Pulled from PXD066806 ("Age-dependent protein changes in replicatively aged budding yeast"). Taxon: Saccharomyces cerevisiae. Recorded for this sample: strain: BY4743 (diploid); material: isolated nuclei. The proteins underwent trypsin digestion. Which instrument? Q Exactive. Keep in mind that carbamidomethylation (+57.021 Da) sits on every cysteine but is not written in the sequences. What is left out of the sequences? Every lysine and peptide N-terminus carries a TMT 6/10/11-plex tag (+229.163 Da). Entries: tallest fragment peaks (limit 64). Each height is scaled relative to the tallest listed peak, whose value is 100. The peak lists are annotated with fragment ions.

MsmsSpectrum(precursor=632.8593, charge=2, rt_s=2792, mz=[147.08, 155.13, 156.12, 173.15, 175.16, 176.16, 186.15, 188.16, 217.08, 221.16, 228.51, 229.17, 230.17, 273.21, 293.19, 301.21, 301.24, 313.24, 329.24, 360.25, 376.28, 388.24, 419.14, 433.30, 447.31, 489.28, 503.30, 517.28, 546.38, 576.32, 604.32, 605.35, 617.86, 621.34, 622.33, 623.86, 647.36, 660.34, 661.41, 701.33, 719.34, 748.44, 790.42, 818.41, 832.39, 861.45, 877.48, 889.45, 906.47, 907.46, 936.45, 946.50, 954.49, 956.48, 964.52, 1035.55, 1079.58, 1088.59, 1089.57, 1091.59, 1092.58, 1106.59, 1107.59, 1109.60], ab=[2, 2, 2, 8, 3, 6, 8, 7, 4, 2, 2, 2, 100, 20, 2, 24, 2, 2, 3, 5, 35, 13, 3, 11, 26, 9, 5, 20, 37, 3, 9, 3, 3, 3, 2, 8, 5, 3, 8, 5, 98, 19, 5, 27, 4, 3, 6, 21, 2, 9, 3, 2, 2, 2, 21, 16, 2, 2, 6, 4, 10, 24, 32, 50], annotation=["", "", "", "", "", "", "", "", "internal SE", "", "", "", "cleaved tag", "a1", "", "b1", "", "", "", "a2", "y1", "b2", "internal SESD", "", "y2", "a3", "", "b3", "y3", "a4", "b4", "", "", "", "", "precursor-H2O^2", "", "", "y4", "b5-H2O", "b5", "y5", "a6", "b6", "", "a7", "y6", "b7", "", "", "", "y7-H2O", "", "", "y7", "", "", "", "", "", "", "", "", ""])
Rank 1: ASESDVAK
How sure: 99%
Calculated mass: 1263.7076 Da | Precursor mass error: -2.8 ppm | Bond coverage: 7 of 7 | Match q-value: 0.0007 | Source protein: Large ribosomal subunit protein uL13B (RPL16B, P26785)